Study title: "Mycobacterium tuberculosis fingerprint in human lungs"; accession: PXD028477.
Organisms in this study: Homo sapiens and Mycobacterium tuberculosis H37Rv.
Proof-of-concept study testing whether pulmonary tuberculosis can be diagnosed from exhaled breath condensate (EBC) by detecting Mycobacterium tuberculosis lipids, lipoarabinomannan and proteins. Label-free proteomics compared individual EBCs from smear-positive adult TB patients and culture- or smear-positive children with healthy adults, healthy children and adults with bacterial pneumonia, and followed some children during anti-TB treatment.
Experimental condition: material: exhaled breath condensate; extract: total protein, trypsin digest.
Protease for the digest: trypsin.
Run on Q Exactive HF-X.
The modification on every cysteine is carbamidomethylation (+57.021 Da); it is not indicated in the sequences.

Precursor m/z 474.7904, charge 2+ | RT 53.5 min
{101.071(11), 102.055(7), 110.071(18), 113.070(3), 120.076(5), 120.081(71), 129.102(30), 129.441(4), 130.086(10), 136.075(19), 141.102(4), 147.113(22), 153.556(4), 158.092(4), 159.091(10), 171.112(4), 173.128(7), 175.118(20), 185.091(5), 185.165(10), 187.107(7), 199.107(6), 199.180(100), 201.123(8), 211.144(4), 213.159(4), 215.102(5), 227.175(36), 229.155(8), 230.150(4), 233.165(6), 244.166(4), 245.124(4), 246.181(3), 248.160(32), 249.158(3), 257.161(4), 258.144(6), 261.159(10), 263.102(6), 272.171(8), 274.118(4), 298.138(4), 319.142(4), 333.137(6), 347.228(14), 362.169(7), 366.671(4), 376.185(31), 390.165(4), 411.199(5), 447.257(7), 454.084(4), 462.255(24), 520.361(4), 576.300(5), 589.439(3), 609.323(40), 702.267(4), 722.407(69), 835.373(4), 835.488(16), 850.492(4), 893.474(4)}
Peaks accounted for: none made
Putative peptide: no peptide assigned